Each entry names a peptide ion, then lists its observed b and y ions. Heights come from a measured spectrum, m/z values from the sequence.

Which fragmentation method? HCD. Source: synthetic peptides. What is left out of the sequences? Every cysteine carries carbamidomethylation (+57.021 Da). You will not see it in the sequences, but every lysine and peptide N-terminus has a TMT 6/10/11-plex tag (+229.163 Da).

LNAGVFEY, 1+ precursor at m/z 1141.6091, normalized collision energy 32
960.535 Th, 599 (b7)
831.493 Th, 490 (b6)
799.362 Th, 10 (y7)
684.424 Th, 999 (b5)
585.356 Th, 949 (b4)
528.334 Th, 410 (b3)
458.192 Th, 20 (y3)
457.297 Th, 539 (b2)
343.254 Th, 360 (b1)

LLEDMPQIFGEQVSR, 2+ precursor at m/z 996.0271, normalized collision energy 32
1648.800 Th, 230 (y14)
1535.716 Th, 154 (y13)
1502.776 Th, 77 (b11)
1406.673 Th, 154 (y12)
1291.646 Th, 692 (y11)
1169.644 Th, 154 (b8)
1160.606 Th, 538 (y10)
1056.560 Th, 154 (b7)
831.448 Th, 384 (b5)
822.410 Th, 154 (y7)
700.408 Th, 999 (b4)
675.342 Th, 77 (y6)
585.381 Th, 230 (b3)
489.278 Th, 154 (y4)
456.338 Th, 230 (b2)
343.254 Th, 384 (b1)
175.119 Th, 77 (y1)

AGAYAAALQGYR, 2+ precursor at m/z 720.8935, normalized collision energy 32
1266.668 Th, 230 (b11)
1140.580 Th, 989 (y11)
1103.605 Th, 190 (b10)
1083.558 Th, 200 (y10)
1046.583 Th, 300 (b9)
1012.521 Th, 490 (y9)
918.525 Th, 589 (b8)
849.458 Th, 370 (y8)
805.441 Th, 999 (b7)
778.421 Th, 310 (y7)
734.403 Th, 519 (b6)
707.383 Th, 110 (y6)
663.366 Th, 450 (b5)
636.346 Th, 110 (y5)
592.329 Th, 430 (b4)
523.262 Th, 90 (y4)
429.266 Th, 440 (b3)
395.204 Th, 120 (y3)
358.229 Th, 290 (b2)
338.182 Th, 50 (y2)
301.207 Th, 619 (b1)
175.119 Th, 609 (y1)

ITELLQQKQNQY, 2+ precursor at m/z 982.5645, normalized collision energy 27
1621.875 Th, 258 (y11)
1540.946 Th, 34 (b9)
1520.827 Th, 90 (y10)
1412.888 Th, 67 (b8)
1391.784 Th, 146 (y9)
1278.700 Th, 225 (y8)
1165.616 Th, 337 (y7)
1055.630 Th, 191 (b7)
1037.558 Th, 281 (y6)
927.571 Th, 314 (b6)
909.499 Th, 314 (y5)
892.028 Th, 999 (b11++)
827.998 Th, 517 (b10++)
811.441 Th, 22 (y11++)
799.513 Th, 471 (b5)
770.977 Th, 382 (b9++)
706.948 Th, 292 (b8++)
686.429 Th, 471 (b4)
573.345 Th, 449 (b3)
552.241 Th, 45 (y4)
444.302 Th, 168 (b2)
424.183 Th, 22 (y3)
343.254 Th, 528 (b1)
310.140 Th, 22 (y2)

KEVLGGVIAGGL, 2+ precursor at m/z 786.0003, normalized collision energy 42
1141.734 Th, 40 (b7)
1042.666 Th, 110 (b6)
985.645 Th, 30 (b5)
928.623 Th, 20 (b4)
815.539 Th, 40 (b3)
716.471 Th, 50 (b2)
663.431 Th, 10 (b9++)
627.913 Th, 70 (b8++)
587.428 Th, 40 (b1)
571.371 Th, 330 (b7++)
521.837 Th, 999 (b6++)
317.182 Th, 20 (y4)
246.145 Th, 50 (y3)
189.123 Th, 130 (y2)
132.102 Th, 100 (y1)

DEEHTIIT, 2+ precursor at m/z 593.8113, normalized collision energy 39
841.389 Th, 22 (b5)
740.341 Th, 90 (b4)
603.282 Th, 584 (b3)
477.740 Th, 22 (b6++)
474.240 Th, 157 (b2)
421.198 Th, 651 (b5++)
370.674 Th, 999 (b4++)
345.197 Th, 90 (b1)
233.150 Th, 34 (y2)

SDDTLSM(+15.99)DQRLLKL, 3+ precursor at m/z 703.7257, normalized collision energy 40
1110.482 Th, 20 (b8)
999.688 Th, 10 (y6)
848.420 Th, 90 (b6)
761.388 Th, 120 (b5)
715.528 Th, 130 (y4)
648.304 Th, 210 (b4)
602.444 Th, 170 (y3)
557.861 Th, 30 (y7++)
547.256 Th, 380 (b3)
500.347 Th, 999 (y6++)
489.360 Th, 220 (y2)
436.318 Th, 20 (y5++)
432.229 Th, 170 (b2)
317.202 Th, 60 (b1)
132.102 Th, 20 (y1)

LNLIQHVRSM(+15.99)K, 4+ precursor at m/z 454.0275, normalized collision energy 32
811.524 Th, 80 (b5)
683.465 Th, 200 (b4)
622.361 Th, 110 (y8++)
610.343 Th, 20 (y3)
570.381 Th, 999 (b3)
565.819 Th, 829 (y7++)
523.311 Th, 10 (y2)
501.789 Th, 490 (y6++)
474.795 Th, 20 (b6++)
457.297 Th, 749 (b2)
433.260 Th, 180 (y5++)
415.243 Th, 20 (y8+++)
383.726 Th, 50 (y4++)
377.548 Th, 20 (y7+++)
376.276 Th, 60 (y1)
343.254 Th, 80 (b1)
334.862 Th, 80 (y6+++)

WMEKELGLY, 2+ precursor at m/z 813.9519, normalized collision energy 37
1332.739 Th, 30 (b7)
1275.717 Th, 20 (b6)
1211.654 Th, 230 (y8)
1162.633 Th, 60 (b5)
1080.614 Th, 130 (y7)
1033.590 Th, 20 (b4)
951.571 Th, 180 (y6)
723.415 Th, 340 (b8++)
676.333 Th, 320 (b3)
666.873 Th, 999 (b7++)
638.362 Th, 430 (b6++)
581.820 Th, 869 (b5++)
547.290 Th, 220 (b2)
517.299 Th, 160 (b4++)
416.250 Th, 390 (b1)
295.165 Th, 30 (y2)
182.081 Th, 40 (y1)